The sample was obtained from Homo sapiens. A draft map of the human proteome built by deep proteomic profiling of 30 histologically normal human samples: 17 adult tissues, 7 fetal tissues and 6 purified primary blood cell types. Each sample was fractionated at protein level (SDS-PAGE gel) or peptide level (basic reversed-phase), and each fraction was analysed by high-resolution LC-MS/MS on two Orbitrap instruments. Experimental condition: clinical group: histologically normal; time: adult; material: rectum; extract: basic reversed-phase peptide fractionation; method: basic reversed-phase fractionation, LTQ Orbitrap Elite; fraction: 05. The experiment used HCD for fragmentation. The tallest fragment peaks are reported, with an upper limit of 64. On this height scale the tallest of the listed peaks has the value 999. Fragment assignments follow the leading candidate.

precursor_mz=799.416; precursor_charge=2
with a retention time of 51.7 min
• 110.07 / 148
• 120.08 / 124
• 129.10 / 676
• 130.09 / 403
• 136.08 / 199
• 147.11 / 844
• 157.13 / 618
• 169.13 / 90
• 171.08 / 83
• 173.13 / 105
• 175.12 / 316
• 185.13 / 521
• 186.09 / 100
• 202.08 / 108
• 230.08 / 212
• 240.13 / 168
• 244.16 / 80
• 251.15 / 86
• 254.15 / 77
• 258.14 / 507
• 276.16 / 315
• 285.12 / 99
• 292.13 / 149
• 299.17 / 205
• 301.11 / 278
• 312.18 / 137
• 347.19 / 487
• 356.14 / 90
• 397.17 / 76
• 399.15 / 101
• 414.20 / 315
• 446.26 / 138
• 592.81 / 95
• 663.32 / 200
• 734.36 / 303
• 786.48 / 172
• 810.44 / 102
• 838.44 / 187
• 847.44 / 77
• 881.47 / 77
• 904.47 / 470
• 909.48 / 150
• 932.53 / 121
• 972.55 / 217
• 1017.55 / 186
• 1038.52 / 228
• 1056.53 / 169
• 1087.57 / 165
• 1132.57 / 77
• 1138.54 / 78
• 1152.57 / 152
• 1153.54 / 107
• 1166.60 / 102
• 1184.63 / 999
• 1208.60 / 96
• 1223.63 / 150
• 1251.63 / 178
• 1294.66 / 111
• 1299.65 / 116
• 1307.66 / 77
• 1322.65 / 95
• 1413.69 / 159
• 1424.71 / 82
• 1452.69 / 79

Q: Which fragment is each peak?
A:
147.11 → y1 +K
276.16 → y2 +E
347.19 → y3 +A
446.26 → y4 +V
786.48 → y7 +RLA
972.55 → y9 +AD
1087.57 → y10 +D
1184.63 → y11 +P
592.81 → y11++
1299.65 → y12 +D
1413.69 → y13 +N
185.13 → b2 +LA
299.17 → b3 +N
414.20 → b4 +D
1152.57 → b11
1251.63 → b12 +V
129.10 → y1-H2O
130.09 → y1-NH3
258.14 → y2-H2O
734.36 → y14-NH3++
397.17 → b4-NH3
157.13 → a2
1223.63 → a12
186.09 → int AN
202.08 → int ND-CO
230.08 → int ND
301.11 → int AND
399.15 → int DPDA

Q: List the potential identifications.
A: LANDPDADRLAVAEK
ID confidence: very high

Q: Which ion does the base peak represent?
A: For m/z 1184.63, the assignment is y11: the last 11 residues (PDADRLAVAEK), charge 1+.

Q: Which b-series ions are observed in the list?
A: b2, b3, b4, b11 and b12.

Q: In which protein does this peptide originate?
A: Phosphopentomutase (PGM2, Q96G03), residues 319 to 333.